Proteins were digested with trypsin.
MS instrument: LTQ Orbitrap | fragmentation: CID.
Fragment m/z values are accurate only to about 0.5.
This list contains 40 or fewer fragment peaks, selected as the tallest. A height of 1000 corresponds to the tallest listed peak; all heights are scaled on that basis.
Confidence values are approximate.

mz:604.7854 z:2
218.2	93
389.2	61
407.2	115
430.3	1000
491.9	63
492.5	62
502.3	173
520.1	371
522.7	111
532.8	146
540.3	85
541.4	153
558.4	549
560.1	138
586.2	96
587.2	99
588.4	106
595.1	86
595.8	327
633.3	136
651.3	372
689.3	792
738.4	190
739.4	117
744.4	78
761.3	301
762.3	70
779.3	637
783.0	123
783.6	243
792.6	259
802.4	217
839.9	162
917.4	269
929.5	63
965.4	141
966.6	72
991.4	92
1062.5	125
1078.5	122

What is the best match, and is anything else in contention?
SGFDLMQPDAK (confidence 0.99)

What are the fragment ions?
218.2 → y2
430.3 → y4
558.4 → y5
689.3 → y6
802.4 → y7
917.4 → y8
532.8 → y9^2+
407.2 → b4
651.3 → b6
779.3 → b7
991.4 → b9
1062.5 → b10
540.3 → y5-H2O
389.2 → b4-H2O
502.3 → b5-H2O
633.3 → b6-H2O
761.3 → b7-H2O
595.8 → parent-H2O^2+